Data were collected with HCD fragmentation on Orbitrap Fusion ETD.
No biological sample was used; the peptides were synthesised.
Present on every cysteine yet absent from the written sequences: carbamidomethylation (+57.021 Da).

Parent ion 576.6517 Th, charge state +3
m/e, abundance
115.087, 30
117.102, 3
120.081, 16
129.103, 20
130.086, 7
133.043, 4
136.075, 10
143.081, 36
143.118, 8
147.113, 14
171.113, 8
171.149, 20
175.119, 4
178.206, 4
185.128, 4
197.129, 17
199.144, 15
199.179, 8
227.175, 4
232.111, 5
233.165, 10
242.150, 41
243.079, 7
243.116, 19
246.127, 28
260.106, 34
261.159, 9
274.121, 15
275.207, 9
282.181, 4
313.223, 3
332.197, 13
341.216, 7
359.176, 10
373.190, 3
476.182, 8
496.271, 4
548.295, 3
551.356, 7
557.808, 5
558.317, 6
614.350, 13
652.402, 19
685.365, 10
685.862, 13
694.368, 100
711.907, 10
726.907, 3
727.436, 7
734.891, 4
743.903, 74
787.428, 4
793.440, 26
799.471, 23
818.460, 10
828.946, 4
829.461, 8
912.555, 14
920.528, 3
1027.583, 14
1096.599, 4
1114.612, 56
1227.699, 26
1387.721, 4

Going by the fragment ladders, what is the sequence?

In neutral form, the 3+ precursor at m/z 576.6517 has a mass of 1726.933 Da.

The y series is read from the C-terminus and starts from water plus a proton (19.018):
y1 147.113: +128.095 = K
y2 275.207: +128.094 = K
y4 551.356: +276.149 = a gap that could be L/I + Y
y5 652.402: +101.046 = T
y6 799.471: +147.069 = F
y7 912.555: +113.084 = L/I
y8 1027.583: +115.028 = D
y9 1114.612: +87.029 = S
y10 1227.699: +113.087 = L/I
y11 1387.721: +160.022 = C(+57.02)
MH+ - last y ion: 340.22 = an unresolved gap

The b series is read from the N-terminus and starts from a proton (1.007):
b2 143.081: +142.074 = maybe A + A
b3 242.150: +99.069 = V
b4 341.216: +99.066 = V

So far the sequence reads (142.074 Da)VVCLSDLFT(276.149 Da)KK, with masses in place of the unread parts. Each L may be isoleucine.

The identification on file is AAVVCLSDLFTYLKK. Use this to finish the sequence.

142.074 = AA (calculated 142.074)
276.149 = YL (calculated 276.147)
Whole peptide: calculated 1726.933 Da, measured 1726.933.

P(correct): 99%
Explained peaks:
115.087,a2
120.081,F immonium
129.103,y1-H2O
130.086,y1-NH3
133.043,C(cam) immonium
136.075,Y immonium
143.081,b2
143.118,internal-AV-CO
147.113,y1
171.113,internal-AV
171.149,internal-VV-CO
199.144,internal-VV
232.111,internal-VC-CO
233.165,internal-LF-CO
242.150,b3
246.127,internal-CL-CO
260.106,internal-VC
261.159,internal-LF
274.121,internal-CL
275.207,y2
313.223,a4
341.216,b4
359.176,internal-VVC
373.190,internal-VCL
476.182,internal-CLSD
496.271,y12+++
551.356,y4
557.808,y9++
652.402,y5
685.365,y11-H2O++
685.862,y11-H2O++ isotope
694.368,y11++
734.891,y12-H2O++
743.903,y12++
793.440,y13++
799.471,y6
912.555,y7
1027.583,y8
1096.599,y9-H2O
1114.612,y9
1227.699,y10
1387.721,y11